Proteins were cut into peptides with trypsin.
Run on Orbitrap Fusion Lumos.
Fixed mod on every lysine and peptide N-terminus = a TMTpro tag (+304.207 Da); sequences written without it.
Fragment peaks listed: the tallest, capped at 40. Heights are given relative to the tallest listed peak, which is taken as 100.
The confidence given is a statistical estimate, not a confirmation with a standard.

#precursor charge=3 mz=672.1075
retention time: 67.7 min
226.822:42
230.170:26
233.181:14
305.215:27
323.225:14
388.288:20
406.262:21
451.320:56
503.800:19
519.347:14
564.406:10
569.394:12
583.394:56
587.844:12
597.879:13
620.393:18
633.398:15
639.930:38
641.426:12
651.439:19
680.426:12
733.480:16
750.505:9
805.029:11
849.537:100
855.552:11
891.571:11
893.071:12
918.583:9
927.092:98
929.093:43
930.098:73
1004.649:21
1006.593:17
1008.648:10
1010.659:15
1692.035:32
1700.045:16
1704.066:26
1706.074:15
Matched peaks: 451.320 (y1), 564.406 (y2), 651.439 (y3), 849.537 (y5), 641.426 (y6++), 805.029 (y9++), 406.262 (b1), 519.347 (b2), 620.393 (b3), 733.480 (b4), 583.394 (b5++), 305.215 (cleaved tag)
Rank 1: TLTLKPTSLK
Match probability: 0.99
Molecular formula: C74[13C]21H167N15[15N]6O24
Precursor mass error: -0.6 ppm
Share of listed intensity explained: 36%
Bonds covered: 8 of 9
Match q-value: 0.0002
Observed mass: 2013.301 Da
Order not shown by the fragments: P6-T7